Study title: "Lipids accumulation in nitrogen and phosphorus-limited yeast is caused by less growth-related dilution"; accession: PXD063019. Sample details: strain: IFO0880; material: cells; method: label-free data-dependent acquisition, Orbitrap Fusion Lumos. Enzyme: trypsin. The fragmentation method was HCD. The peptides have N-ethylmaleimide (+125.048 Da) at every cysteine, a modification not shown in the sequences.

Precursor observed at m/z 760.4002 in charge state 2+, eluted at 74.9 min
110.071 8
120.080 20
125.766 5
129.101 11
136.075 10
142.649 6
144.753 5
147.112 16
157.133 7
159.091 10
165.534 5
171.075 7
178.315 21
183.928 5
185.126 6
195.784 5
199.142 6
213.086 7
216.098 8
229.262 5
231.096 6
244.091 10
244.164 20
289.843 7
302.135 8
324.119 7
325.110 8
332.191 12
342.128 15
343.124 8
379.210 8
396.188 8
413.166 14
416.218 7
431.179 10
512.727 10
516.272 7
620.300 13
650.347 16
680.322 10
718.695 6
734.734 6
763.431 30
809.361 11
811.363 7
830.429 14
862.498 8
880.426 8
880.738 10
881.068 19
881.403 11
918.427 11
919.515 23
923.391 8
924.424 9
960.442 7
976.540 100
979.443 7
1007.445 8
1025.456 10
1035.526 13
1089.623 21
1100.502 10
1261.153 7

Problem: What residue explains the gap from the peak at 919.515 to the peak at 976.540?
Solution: gap=57.025; residue=glycine (G); residue mass=57.021

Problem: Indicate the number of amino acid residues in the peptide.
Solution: Length: 15 residues.

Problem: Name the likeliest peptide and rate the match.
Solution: ETEALGGVLSTSLSR, probability 99%

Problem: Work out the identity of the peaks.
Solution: y10 = 976.54, y7 = 763.43, y9 = 919.52, y11 = 1089.62, y6 = 650.35, b3-H2O = 342.13, b4-H2O = 413.17, b4 = 431.18, y8 = 862.50, int. TEA = 302.14, b2-H2O = 213.09, b2 = 231.10

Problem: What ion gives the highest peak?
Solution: The peak at m/z 976.540 comes from y10, that is, the last 10 residues (GGVLSTSLSR), charge 1+.

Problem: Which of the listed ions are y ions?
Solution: y6, y7, y8, y9, y10 and y11.

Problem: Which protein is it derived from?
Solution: Cytochrome b-c1 complex subunit 2, mitochondrial (FGENESH: predicted gene_17.68, A0A0K3CP13, Rhodotorula toruloides), residues 90 to 104 (other genes whose proteins hold it: 3).

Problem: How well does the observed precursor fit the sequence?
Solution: m/z calculated: 760.4018. Resulting error: -2.0 ppm.